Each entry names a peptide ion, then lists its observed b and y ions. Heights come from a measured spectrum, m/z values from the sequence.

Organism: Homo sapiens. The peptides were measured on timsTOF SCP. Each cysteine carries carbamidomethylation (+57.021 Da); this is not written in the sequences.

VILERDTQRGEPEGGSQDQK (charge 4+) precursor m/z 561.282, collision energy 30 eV
275.171 ; intensité 0.64 = y2
390.198 ; intensité 0.56 = y3
518.257 ; intensité 0.37 = y4
584.825 ; intensité 0.75 = b10++
605.289 ; intensité 0.62 = y5
644.300 ; intensité 0.95 = y12++
649.347 ; intensité 1.00 = b11++
662.310 ; intensité 0.38 = y6
697.873 ; intensité 0.08 = b12++
719.332 ; intensité 0.93 = y7
762.394 ; intensité 0.72 = b13++
790.905 ; intensité 0.81 = b14++
819.416 ; intensité 0.71 = b15++
848.374 ; intensité 0.30 = y8
945.427 ; intensité 0.31 = y9

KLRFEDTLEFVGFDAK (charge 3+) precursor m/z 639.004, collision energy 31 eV
502.282 ; intensité 0.71 = b8++
537.267 ; intensité 0.75 = y5
636.335 ; intensité 0.51 = y6
674.398 ; intensité 0.59 = b5
783.404 ; intensité 0.42 = y7
849.430 ; intensité 1.00 = b14++
1003.557 ; intensité 0.49 = b8
1126.578 ; intensité 0.40 = y10

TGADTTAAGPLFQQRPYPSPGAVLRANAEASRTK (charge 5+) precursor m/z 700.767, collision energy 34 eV
230.114 ; intensité 0.71 = b3
281.669 ; intensité 0.96 = y5++
345.140 ; intensité 0.94 = b4
446.188 ; intensité 0.56 = b5
547.236 ; intensité 0.61 = b6
562.331 ; intensité 0.65 = y5
618.273 ; intensité 0.56 = b7
746.332 ; intensité 0.78 = b9
770.931 ; intensité 0.70 = y15++
862.974 ; intensité 1.00 = y17++

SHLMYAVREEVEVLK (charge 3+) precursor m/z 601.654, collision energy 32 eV
260.197 ; intensité 0.52 = y2
338.182 ; intensité 0.58 = b3
488.308 ; intensité 0.29 = y4
632.286 ; intensité 1.00 = b5
667.869 ; intensité 0.52 = y11++
722.848 ; intensité 0.49 = b12++
733.390 ; intensité 0.70 = y12++
789.932 ; intensité 0.52 = y13++

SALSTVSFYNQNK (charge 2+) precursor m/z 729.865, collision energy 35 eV
272.160 ; intensité 0.95 = b3
359.193 ; intensité 0.60 = b4
389.214 ; intensité 0.62 = y3
503.257 ; intensité 0.92 = y4
666.321 ; intensité 0.54 = y5
813.389 ; intensité 0.88 = y6
900.421 ; intensité 0.23 = y7
956.472 ; intensité 0.68 = b9
999.489 ; intensité 0.59 = y8
1187.569 ; intensité 1.00 = y10

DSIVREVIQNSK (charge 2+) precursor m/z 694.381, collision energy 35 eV
234.145 ; intensité 0.89 = y2
571.320 ; intensité 0.26 = b5
589.330 ; intensité 0.96 = y5
688.399 ; intensité 1.00 = y6
700.362 ; intensité 0.99 = b6
799.431 ; intensité 0.83 = b7
912.515 ; intensité 0.75 = b8
1072.611 ; intensité 0.40 = y9
1154.616 ; intensité 0.79 = b10

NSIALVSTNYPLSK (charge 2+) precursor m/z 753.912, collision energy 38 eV
315.166 ; intensité 0.32 = b3
386.203 ; intensité 0.88 = b4
444.282 ; intensité 1.00 = y4
499.287 ; intensité 0.27 = b5
598.356 ; intensité 0.27 = b6
607.345 ; intensité 0.44 = y5
721.388 ; intensité 0.34 = y6
822.436 ; intensité 0.09 = y7
909.468 ; intensité 0.44 = y8
1008.536 ; intensité 0.14 = y9
1063.542 ; intensité 0.20 = b10
1121.620 ; intensité 0.14 = y10
1192.657 ; intensité 0.26 = y11

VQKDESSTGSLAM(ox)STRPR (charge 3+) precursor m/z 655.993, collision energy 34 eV
228.134 ; intensité 0.77 = b2
417.716 ; intensité 1.00 = y7++
471.256 ; intensité 0.67 = b4
683.841 ; intensité 0.87 = y13++
748.362 ; intensité 0.61 = y14++
774.363 ; intensité 0.68 = b7
805.876 ; intensité 0.70 = y15++
847.904 ; intensité 0.62 = b16++
869.923 ; intensité 0.81 = y16++
933.952 ; intensité 0.43 = y17++

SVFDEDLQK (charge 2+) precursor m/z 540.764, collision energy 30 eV
334.176 ; intensité 0.92 = b3
388.255 ; intensité 0.84 = y3
503.282 ; intensité 0.45 = y4
632.325 ; intensité 0.96 = y5
747.352 ; intensité 0.71 = y6
894.420 ; intensité 1.00 = y7
934.415 ; intensité 0.11 = b8
993.489 ; intensité 0.19 = y8

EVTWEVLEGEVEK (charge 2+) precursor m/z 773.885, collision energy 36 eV
330.166 ; intensité 0.58 = b3
375.224 ; intensité 0.33 = y3
504.266 ; intensité 0.35 = y4
516.245 ; intensité 0.45 = b4
561.288 ; intensité 1.00 = y5
645.288 ; intensité 0.21 = b5
690.330 ; intensité 0.76 = y6
744.356 ; intensité 0.31 = b6
803.415 ; intensité 0.58 = y7
857.440 ; intensité 0.24 = b7
902.483 ; intensité 0.54 = y8
986.483 ; intensité 0.31 = b8
1031.526 ; intensité 0.29 = y9
1217.605 ; intensité 0.31 = y10
1318.652 ; intensité 0.23 = y11

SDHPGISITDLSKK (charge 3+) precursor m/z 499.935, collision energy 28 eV
275.208 ; intensité 0.17 = y2
340.125 ; intensité 0.69 = b3
346.203 ; intensité 0.47 = y6++
347.661 ; intensité 0.36 = b7++
362.240 ; intensité 0.44 = y3
402.745 ; intensité 0.34 = y7++
446.261 ; intensité 0.42 = y8++
454.727 ; intensité 0.35 = b9++
475.324 ; intensité 0.41 = y4
494.199 ; intensité 0.16 = b5
579.840 ; intensité 0.32 = y11++
590.351 ; intensité 1.00 = y5
607.283 ; intensité 0.25 = b6
691.398 ; intensité 0.62 = y6
694.315 ; intensité 0.48 = b7
804.483 ; intensité 0.28 = y7
807.400 ; intensité 0.16 = b8
891.515 ; intensité 0.11 = y8
1004.599 ; intensité 0.17 = y9
1023.474 ; intensité 0.17 = b10
1061.620 ; intensité 0.14 = y10
1158.673 ; intensité 0.21 = y11